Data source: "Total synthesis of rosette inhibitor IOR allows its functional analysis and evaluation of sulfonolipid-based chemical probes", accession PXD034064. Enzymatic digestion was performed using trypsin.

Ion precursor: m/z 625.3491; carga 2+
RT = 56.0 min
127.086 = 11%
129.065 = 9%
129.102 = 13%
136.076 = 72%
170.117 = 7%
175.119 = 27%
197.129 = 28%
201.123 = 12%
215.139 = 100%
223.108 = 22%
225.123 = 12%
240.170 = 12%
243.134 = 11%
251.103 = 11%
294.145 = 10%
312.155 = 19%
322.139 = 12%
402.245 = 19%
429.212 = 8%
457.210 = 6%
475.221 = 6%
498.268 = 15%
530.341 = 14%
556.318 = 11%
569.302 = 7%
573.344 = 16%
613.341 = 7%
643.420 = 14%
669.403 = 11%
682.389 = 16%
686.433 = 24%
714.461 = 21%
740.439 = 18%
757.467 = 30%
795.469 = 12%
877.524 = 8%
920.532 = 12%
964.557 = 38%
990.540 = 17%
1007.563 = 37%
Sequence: EISYAIK[Carbamyl]NIR
How sure: 0.90
Modified residues: carbamylation on K7; Molecular formula: C55H92N16O17; Calculated monoisotopic mass: 1248.6826 Da; Precursor mass error: +0.8 ppm; Matched intensity: 66%; Protein match: dynamin GTPase (PTSG_06130, F2UC13); Species: Salpingoeca rosetta; Precursor neutral mass: 1248.684 Da; Order not fixed by the main ion series: E1-I2, N8-I9
Fragment matches: imm(Y) (136.076), y1 (175.119), internal-IS (201.123), a2 (215.139), internal-SY-CO (223.108), b2-H2O (225.123), b2 (243.134), internal-SY (251.103), b3-H2O (312.155), internal-SYA (322.139), y3 (402.245), b4-H2O (475.221), y4-NH3 (556.318), y4 (573.344), y5-NH3 (669.403), y5 (686.433), y6-NH3 (740.439), y6 (757.467), y7 (920.532), y8-NH3 (990.540), y8 (1007.563)